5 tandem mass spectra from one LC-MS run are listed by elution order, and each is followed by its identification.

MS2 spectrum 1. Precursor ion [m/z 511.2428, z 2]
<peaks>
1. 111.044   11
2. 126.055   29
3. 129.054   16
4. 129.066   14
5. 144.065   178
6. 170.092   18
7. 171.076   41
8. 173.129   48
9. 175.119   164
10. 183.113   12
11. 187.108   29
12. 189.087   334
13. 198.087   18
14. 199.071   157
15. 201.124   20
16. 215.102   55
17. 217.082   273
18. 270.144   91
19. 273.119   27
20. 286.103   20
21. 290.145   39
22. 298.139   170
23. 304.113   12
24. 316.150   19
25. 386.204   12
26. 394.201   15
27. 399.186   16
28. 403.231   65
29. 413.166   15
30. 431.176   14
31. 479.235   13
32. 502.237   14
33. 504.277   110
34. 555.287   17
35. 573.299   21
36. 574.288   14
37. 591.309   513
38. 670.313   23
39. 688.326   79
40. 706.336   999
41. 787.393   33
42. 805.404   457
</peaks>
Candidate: DTVDSTIDR [99%]
Mods: none; Bond coverage: 7 of 8
Assigned peaks:
mz,ion
175.119,y1
290.145,y2
403.231,y3
504.277,y4
591.309,y5
706.336,y6
805.404,y7
217.082,b2
316.150,b3
431.176,b4
273.119,y2-NH3
386.204,y3-NH3
573.299,y5-H2O
574.288,y5-NH3
688.326,y6-H2O
787.393,y7-H2O
394.201,y7-H2O²⁺
199.071,b2-H2O
298.139,b3-H2O
413.166,b4-H2O
189.087,a2
502.237,precursor-H2O²⁺
173.129,TV-CO internal
183.113,TV-H2O internal
187.108,VD-CO internal
201.124,TV internal
215.102,VD internal
286.103,DST-H2O internal
304.113,DST internal

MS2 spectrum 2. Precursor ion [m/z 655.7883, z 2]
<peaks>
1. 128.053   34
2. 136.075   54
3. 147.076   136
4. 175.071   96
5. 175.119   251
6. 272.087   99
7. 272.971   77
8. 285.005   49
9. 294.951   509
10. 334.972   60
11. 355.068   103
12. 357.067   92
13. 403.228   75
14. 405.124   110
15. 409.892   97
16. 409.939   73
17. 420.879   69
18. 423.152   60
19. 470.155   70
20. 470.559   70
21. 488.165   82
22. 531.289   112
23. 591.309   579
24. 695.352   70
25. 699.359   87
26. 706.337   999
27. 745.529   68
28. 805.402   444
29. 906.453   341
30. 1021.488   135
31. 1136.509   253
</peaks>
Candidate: SSDDTVDSTIDR [99%]
Mods: none; Bond coverage: 8 of 11
Assigned peaks:
mz,ion
175.119,y1
403.228,y3
591.309,y5
706.337,y6
805.402,y7
906.453,y8
1021.488,y9
1136.509,y10
175.071,b2
405.124,b4
272.087,b3-H2O
488.165,b5-H2O
147.076,a2

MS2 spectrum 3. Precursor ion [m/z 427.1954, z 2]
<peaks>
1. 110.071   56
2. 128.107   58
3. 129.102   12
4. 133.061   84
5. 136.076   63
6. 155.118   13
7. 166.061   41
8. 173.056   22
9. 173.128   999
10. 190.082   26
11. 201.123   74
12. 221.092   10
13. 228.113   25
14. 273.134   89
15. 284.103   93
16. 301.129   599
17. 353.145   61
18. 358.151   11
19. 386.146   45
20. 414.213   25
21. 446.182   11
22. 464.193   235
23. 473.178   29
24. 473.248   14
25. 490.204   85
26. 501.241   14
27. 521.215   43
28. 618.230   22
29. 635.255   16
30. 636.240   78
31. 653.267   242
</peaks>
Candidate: SIYHYGN [99%]
Mods: none; Bond coverage: 5 of 6
Assigned peaks:
mz,ion
133.061,y1
190.082,y2
353.145,y3
490.204,y4
653.267,y5
201.123,b2
501.241,b4
173.056,y2-NH3
473.178,y4-NH3
636.240,y5-NH3
173.128,a2
473.248,a4
221.092,YG internal
273.134,YH-CO internal
301.129,YH internal
358.151,HYG internal
414.213,IYH internal
464.193,YHY internal
521.215,YHYG internal
110.071,imm(H)
136.076,imm(Y)

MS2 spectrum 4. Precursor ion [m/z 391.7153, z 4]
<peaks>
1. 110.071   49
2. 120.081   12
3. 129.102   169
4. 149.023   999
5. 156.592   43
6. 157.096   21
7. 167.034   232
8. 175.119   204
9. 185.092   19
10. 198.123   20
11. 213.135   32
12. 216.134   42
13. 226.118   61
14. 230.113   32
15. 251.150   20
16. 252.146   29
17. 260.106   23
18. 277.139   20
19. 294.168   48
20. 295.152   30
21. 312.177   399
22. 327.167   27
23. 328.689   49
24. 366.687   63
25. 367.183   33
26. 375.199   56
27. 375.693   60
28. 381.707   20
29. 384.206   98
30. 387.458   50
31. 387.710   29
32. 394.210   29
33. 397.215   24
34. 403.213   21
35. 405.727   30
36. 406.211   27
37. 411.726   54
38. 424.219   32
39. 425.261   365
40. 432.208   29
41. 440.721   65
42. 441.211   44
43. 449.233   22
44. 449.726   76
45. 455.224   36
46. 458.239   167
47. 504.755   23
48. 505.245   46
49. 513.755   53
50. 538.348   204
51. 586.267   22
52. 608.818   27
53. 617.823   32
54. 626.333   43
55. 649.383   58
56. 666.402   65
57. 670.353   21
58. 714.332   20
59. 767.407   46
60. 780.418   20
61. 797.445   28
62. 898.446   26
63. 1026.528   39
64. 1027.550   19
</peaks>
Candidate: PSKPQTQMQLIHR [99%]
Mods: none; Bond coverage: 8 of 12
Assigned peaks:
mz,ion
175.119,y1
312.177,y2
156.592,y2²⁺
425.261,y3
213.135,y3²⁺
538.348,y4
666.402,y5
797.445,y6
626.333,y10²⁺
185.092,b2
157.096,b3²⁺
767.407,b7
384.206,b7²⁺
898.446,b8
449.726,b8²⁺
513.755,b9²⁺
294.168,y2-H2O
295.152,y2-NH3
649.383,y5-NH3
780.418,y6-NH3
375.199,b7-H2O²⁺
375.693,b7-NH3²⁺
440.721,b8-H2O²⁺
441.211,b8-NH3²⁺
505.245,b9-NH3²⁺
387.458,precursor-NH3⁴⁺
198.123,PQ-CO internal
216.134,SK internal
226.118,PQ internal
230.113,QT internal
251.150,IH internal
260.106,QM internal
327.167,PQT internal
455.224,PQTQ internal
586.267,PQTQM internal
110.071,imm(H)
387.710,precursor-NH3⁴⁺ 13C

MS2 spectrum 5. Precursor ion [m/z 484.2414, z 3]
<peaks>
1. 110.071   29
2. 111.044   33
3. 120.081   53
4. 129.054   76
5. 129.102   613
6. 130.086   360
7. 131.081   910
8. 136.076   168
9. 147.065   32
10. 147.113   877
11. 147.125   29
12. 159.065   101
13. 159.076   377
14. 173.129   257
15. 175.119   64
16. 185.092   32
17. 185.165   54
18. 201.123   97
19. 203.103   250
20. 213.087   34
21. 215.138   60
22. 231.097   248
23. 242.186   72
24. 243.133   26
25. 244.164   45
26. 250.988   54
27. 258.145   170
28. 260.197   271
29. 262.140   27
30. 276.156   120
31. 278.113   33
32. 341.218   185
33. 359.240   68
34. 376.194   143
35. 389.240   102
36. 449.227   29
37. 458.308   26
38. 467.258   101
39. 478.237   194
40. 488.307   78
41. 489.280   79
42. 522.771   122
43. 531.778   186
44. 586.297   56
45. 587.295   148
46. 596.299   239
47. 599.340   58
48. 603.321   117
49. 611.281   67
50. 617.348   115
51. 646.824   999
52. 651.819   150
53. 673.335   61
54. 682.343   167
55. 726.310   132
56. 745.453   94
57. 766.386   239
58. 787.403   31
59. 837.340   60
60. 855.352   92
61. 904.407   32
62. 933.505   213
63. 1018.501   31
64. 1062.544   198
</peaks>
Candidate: SATEEGMKEVLEK [99%]
Mods: none; Bond coverage: 10 of 12
Assigned peaks:
mz,ion
147.113,y1
276.156,y2
389.240,y3
488.307,y4
617.348,y5
933.505,y8
467.258,y8²⁺
1062.544,y9
531.778,y9²⁺
596.299,y10²⁺
646.824,y11²⁺
682.343,y12²⁺
159.076,b2
129.102,y1-H2O
130.086,y1-NH3
258.145,y2-H2O
599.340,y5-H2O
522.771,y9-H2O²⁺
587.295,y10-H2O²⁺
673.335,y12-H2O²⁺
131.081,a2
478.237,precursor-H2O³⁺
203.103,TE-CO internal
213.087,TE-H2O internal
215.138,LE-CO internal
231.097,TE internal
243.133,LE internal

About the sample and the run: The sample was prepared from Homo sapiens. These are HCD spectra.